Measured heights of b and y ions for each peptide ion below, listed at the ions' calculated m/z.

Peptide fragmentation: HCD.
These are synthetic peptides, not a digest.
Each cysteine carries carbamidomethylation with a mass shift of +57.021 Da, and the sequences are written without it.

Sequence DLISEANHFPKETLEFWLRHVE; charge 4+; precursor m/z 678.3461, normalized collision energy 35
148.060 | 17% (y1)
229.118 | 100% (b2)
247.129 | 14% (y2)
327.190 | 2% (y5^2+)
342.202 | 12% (b3)
384.188 | 9% (y3)
420.230 | 6% (y6^2+)
429.234 | 4% (b4)
493.764 | 11% (y7^2+)
540.289 | 14% (y4)
558.277 | 5% (b5)
561.967 | 2% (y13^3+)
562.772 | 2% (b10^2+)
610.989 | 1% (y14^3+)
614.827 | 3% (y9^2+)
629.314 | 1% (b6)
653.373 | 18% (y5)
656.676 | 3% (y15^3+)
665.351 | 4% (y10^2+)
694.690 | 7% (y16^3+)
718.369 | 13% (y17^3+)
724.365 | 1% (b18^3+)
729.872 | 3% (y11^2+)
761.383 | 13% (y18^3+)
790.394 | 91% (y19^3+)
793.920 | 3% (y12^2+)
822.085 | 7% (b20^3+)
828.089 | 41% (y20^3+)
839.452 | 17% (y6)
842.446 | 20% (y13^2+)
915.981 | 11% (y14^2+)
984.510 | 5% (y15^2+)
986.521 | 12% (y7)
1041.531 | 3% (y16^2+)
1077.050 | 3% (y17^2+)
1115.563 | 8% (y8)
1141.571 | 2% (y18^2+)
1185.087 | 2% (y19^2+)
1228.647 | 1% (y9)

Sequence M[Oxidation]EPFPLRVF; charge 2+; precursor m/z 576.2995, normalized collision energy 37
166.086 | 8% (y1)
277.085 | 11% (b2)
316.200 | 8% (y5^2+)
374.138 | 3% (b3)
389.734 | 1% (y6^2+)
421.256 | 4% (y3)
438.261 | 1% (y7^2+)
534.340 | 4% (y4)
631.393 | 80% (y5)
778.461 | 18% (y6)
875.514 | 100% (y7)
1004.556 | 3% (y8)

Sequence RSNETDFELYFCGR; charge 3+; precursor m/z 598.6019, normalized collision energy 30
175.119 | 4% (y1)
232.140 | 7% (y2)
270.123 | 3% (y4^2+)
351.655 | 6% (y5^2+)
352.154 | 4% (b6^2+)
358.183 | 3% (b3)
392.171 | 26% (y3)
408.197 | 2% (y6^2+)
425.688 | 2% (b7^2+)
487.226 | 9% (b4)
490.209 | 3% (b8^2+)
539.240 | 79% (y4)
546.751 | 1% (b9^2+)
588.274 | 6% (b5)
702.303 | 93% (y5)
703.301 | 100% (b6)
815.387 | 39% (y6)
850.369 | 29% (b7)
944.429 | 11% (y7)
979.412 | 70% (b8)
1091.498 | 2% (y8)
1092.496 | 24% (b9)
1255.559 | 3% (b10)

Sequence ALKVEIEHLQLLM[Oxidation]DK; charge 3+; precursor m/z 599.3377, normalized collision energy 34
147.113 | 80% (y1)
185.128 | 39% (b2)
262.140 | 47% (y2)
313.223 | 14% (b3)
409.175 | 44% (y3)
412.292 | 43% (b4)
460.764 | 34% (b8^2+)
507.276 | 45% (y8^2+)
517.306 | 11% (b9^2+)
522.259 | 35% (y4)
541.334 | 8% (b5)
571.797 | 20% (y9^2+)
628.339 | 33% (y10^2+)
635.343 | 56% (y5)
637.877 | 17% (b11^2+)
654.419 | 5% (b6)
692.861 | 65% (y11^2+)
742.395 | 100% (y12^2+)
763.402 | 55% (y6)
783.461 | 18% (b7)
806.442 | 64% (y13^2+)
876.486 | 50% (y7)
920.520 | 12% (b8)
1013.545 | 25% (y8)
1142.587 | 15% (y9)
1255.672 | 7% (y10)
1384.714 | 5% (y11)

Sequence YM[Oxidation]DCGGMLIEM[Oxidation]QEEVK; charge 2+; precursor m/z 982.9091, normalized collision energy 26
147.113 | 9% (y1)
246.181 | 9% (y2)
311.106 | 43% (b2)
375.224 | 9% (y3)
426.133 | 32% (b3)
779.360 | 34% (y6)
831.247 | 9% (b7)
901.377 | 9% (y15^2+)
908.403 | 100% (y7)
944.331 | 25% (b8)
1021.487 | 68% (y8)
1057.415 | 32% (b9)
1134.571 | 50% (y9)
1265.612 | 11% (y10)
1379.655 | 32% (y12)

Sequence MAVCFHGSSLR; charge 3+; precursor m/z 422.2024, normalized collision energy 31
175.119 | 16% (y1)
203.085 | 18% (b2)
288.203 | 2% (y2)
302.153 | 2% (b3)
328.677 | 61% (y6^2+)
375.235 | 5% (y3)
402.212 | 20% (y7^2+)
462.267 | 12% (y4)
482.227 | 82% (y8^2+)
519.289 | 100% (y5)
531.761 | 37% (y9^2+)
567.280 | 33% (y10^2+)
656.347 | 64% (y6)
803.416 | 39% (y7)
963.447 | 24% (y8)

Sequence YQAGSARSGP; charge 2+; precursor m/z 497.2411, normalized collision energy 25
116.071 | 2% (y1)
292.129 | 58% (b2)
363.166 | 12% (b3)
415.709 | 7% (y9^2+)
416.225 | 3% (y4)
487.262 | 4% (y5)
574.294 | 5% (y6)
631.316 | 27% (y7)
702.353 | 100% (y8)
830.411 | 2% (y9)
878.411 | 1% (b9)

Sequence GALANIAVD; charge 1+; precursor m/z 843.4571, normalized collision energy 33
242.150 | 100% (b3)
313.187 | 64% (b4)
427.230 | 70% (b5)
540.314 | 70% (b6)
611.351 | 28% (b7)
710.420 | 17% (b8)

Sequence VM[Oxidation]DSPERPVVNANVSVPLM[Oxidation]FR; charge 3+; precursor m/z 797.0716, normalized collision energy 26
175.119 | 2% (y1)
247.111 | 16% (b2)
322.187 | 2% (y2)
340.183 | 20% (y5^2+)
362.138 | 9% (b3)
389.718 | 3% (y6^2+)
416.187 | 2% (b7^2+)
449.170 | 15% (b4)
464.713 | 2% (b8^2+)
469.223 | 2% (y3)
514.247 | 7% (b9^2+)
563.782 | 8% (b10^2+)
582.307 | 3% (y4)
620.803 | 23% (b11^2+)
656.322 | 30% (b12^2+)
679.360 | 100% (y5)
713.343 | 40% (b13^2+)
762.877 | 29% (b14^2+)
778.428 | 18% (y6)
806.393 | 7% (b15^2+)
831.367 | 7% (b7)
857.975 | 3% (y15^2+)
865.460 | 80% (y7)
928.419 | 1% (b8)
964.528 | 12% (y8)
971.022 | 19% (y17^2+)
1014.538 | 9% (y18^2+)
1027.488 | 10% (b9)
1072.052 | 21% (y19^2+)
1078.571 | 13% (y9)
1126.556 | 12% (b10)
1145.570 | 2% (y20^2+)
1240.599 | 5% (b11)
1263.651 | 3% (y11)
1311.636 | 8% (b12)
1425.679 | 4% (b13)
1524.748 | 1% (b14)